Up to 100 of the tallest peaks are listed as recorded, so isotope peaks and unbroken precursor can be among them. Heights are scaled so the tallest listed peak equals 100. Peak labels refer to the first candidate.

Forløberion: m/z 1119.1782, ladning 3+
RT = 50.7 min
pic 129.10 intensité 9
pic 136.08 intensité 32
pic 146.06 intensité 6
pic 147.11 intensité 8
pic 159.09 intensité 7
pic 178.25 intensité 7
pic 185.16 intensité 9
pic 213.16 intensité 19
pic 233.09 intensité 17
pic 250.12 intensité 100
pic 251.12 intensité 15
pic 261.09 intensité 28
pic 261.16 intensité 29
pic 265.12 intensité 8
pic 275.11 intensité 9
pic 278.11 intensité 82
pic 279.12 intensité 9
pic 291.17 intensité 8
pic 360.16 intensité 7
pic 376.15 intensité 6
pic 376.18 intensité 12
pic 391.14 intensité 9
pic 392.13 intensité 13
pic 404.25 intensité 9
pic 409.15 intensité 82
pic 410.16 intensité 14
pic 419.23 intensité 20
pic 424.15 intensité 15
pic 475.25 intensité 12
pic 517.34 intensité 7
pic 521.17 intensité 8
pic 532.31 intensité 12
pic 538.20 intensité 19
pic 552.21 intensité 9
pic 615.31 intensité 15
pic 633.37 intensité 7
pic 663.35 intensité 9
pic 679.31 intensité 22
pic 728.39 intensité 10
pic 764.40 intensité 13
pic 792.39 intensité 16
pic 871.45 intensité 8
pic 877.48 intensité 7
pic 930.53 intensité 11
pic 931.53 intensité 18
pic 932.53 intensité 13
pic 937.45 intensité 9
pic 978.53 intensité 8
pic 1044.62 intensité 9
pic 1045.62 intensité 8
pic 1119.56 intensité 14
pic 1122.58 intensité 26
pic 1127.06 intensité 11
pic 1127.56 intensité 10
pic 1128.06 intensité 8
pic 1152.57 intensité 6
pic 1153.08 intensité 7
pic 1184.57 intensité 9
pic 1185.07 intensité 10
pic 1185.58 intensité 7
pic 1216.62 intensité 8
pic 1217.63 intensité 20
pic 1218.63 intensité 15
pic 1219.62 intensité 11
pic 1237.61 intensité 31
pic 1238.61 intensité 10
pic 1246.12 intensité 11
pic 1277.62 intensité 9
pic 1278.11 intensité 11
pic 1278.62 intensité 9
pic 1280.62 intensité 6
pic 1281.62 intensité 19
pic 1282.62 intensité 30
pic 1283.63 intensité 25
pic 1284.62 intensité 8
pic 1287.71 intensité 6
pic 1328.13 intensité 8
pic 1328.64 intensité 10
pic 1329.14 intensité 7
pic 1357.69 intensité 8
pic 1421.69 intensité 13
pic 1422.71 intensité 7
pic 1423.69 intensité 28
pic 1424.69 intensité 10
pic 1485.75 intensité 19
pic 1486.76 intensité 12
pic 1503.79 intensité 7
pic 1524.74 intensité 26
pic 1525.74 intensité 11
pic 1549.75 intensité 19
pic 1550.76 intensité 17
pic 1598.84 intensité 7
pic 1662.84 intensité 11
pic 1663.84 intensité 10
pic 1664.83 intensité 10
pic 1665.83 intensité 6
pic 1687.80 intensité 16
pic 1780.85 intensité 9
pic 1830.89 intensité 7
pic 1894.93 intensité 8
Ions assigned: 147.11 [y1+ +K] | 261.16 [y2+ +N] | 376.18 [y3+ +D] | 475.25 [y4+ +V] | 679.31 [y6+ +GM(+15.99)] | 792.39 [y7+ +L] | 1421.69 [y13+] | 1549.75 [y15+ +GA] | 1662.84 [y16+ +L] | 1894.93 [y18+ +TM] | 1127.06 [y22++] | 1184.57 [y23++ +D] | 1328.13 [y25++ +TW] | 278.11 [b2+ +NY] | 409.15 [b3+ +M] | 538.20 [b4+ +E] | 129.10 [y1-H2O+] | 615.31 [y6-CH4SO+] | 728.39 [y7-CH4SO+] | 1357.69 [y13-CH4SO+] | 1485.75 [y15-CH4SO+] | 1598.84 [y16-CH4SO+] | 1152.57 [y23-CH4SO++] | 261.09 [b2-NH3+] | 391.14 [b3-H2O+] | 392.13 [b3-NH3+] | 521.17 [b4-NH3+] | 250.12 [a2+] | 233.09 [internal TM] | 265.12 [internal YT] | 424.15 [internal YME] | 136.08 [imm(Y)] | 159.09 [imm(W)] | 251.12 [a2+ 13C] | 279.12 [b2+ 13C] | 410.16 [b3+ 13C] | 1127.56 [y22++ 13C] | 1128.06 [y22++ 13C2] | 1153.08 [y23-CH4SO++ 13C] | 1185.07 [y23++ 13C] | 1185.58 [y23++ 13C2] | 1328.64 [y25++ 13C] | 1329.14 [y25++ 13C2] | 1422.71 [y13+ 13C] | 1486.76 [y15-CH4SO+ 13C] | 1550.76 [y15+ 13C] | 1663.84 [y16+ 13C] | 1664.83 [y16+ 13C2] | 1665.83 [y16+ 13C3]
Ranked matches:
1. NYMEYTWDGSTLTMLGAGSKDEILGM(+15.99)VDNK (very high, 99%)
Molecular formula: C144H223N35O51S3 | Calculated mass: 3354.5094 Da | Precursor error: +1.0 ppm | Bonds covered: 16 of 29 | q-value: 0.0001 | Order not fixed by the main ion series: N1-Y2, T6-W7, G9-L12, T13-M14, G16-A17, G18-I23, G25-M26

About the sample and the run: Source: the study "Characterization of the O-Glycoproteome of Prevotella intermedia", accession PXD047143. Species of origin: Prevotella intermedia ATCC 25611 = DSM 20706. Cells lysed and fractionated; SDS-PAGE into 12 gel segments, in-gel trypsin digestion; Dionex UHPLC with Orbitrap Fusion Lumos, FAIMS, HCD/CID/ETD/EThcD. Digested with trypsin. The instrument in this experiment was Orbitrap Fusion Lumos.